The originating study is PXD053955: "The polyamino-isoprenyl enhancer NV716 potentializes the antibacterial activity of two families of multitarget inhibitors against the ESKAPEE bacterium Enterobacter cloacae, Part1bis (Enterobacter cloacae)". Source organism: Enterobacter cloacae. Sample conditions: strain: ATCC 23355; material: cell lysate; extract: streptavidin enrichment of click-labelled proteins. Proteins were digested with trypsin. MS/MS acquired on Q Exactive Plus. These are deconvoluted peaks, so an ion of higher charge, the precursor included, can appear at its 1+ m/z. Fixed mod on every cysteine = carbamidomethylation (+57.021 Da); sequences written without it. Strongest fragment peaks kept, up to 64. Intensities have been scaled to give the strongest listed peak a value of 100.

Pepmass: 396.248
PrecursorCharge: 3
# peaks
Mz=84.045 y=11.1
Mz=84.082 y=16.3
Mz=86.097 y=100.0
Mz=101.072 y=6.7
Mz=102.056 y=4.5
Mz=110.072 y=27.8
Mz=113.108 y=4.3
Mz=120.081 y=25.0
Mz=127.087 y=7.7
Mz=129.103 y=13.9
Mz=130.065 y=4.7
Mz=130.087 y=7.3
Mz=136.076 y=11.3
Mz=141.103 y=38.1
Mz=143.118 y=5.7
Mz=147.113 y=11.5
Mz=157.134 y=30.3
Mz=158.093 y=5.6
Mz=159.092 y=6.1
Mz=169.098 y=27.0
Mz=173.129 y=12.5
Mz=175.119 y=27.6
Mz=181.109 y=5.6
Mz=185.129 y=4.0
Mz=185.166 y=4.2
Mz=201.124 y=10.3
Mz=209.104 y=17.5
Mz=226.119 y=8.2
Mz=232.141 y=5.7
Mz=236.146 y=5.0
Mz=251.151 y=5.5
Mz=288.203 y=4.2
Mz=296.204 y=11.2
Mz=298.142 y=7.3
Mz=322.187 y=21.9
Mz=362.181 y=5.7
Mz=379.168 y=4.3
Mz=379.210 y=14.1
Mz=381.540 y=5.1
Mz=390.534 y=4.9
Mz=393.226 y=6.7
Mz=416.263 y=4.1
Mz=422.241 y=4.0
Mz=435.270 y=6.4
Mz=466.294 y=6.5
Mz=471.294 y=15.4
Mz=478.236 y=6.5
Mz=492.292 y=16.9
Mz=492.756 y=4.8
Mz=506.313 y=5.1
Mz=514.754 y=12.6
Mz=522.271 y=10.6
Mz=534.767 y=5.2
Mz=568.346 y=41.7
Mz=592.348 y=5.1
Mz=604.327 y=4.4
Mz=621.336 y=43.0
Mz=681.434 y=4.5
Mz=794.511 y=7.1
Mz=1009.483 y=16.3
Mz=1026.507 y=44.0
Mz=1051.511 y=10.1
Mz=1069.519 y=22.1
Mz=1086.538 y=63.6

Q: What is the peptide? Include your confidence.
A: ALAHLLPPQVK
Certainty: 0.99
Other candidates: none found

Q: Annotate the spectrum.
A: y1 = 147.113 | y4 = 471.294 | y4++ = 236.146 | y5 = 568.346 | y6 = 681.434 | y7 = 794.511 | y8++ = 466.294 | b2 = 185.129 | b4 = 393.226 | b5 = 506.313 | y1-H2O = 129.103 | y1-NH3 = 130.087 | a2 = 157.134 | internal LAH = 322.187 | internal PPQV = 422.241 | internal LAHL = 435.270 | Imm-Q-NH3 = 84.045 | Imm-K-NH3 = 84.082 | Imm-L/I = 86.097 | Imm-Q = 101.072 | Imm-H = 110.072

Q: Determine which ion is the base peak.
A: The peak at m/z 86.097 comes from Imm-L/I, that is, the immonium ion of leucine or isoleucine.